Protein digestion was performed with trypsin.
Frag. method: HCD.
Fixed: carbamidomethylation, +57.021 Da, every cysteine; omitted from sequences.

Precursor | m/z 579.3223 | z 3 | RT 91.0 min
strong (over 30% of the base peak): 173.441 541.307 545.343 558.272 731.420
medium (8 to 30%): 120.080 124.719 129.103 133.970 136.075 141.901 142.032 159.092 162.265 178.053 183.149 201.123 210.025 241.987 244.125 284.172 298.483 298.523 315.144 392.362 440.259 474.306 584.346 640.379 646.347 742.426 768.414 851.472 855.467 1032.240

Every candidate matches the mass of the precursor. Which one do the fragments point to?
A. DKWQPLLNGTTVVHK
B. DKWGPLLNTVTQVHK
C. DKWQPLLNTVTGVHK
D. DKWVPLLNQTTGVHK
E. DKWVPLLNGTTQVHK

Best fit: C
b and y ions matched in the spectrum: 5 for A, 2 for B, 8 for C, 4 for D and 2 for E.

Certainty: near certain, 99%
Identified fragments:
129.103 → y1-18
159.092 → imm W
244.125 → b2
284.172 → y2
440.259 → y4
541.307 → y5
558.272 → b4
640.379 → y6
768.414 → b6
855.467 → y8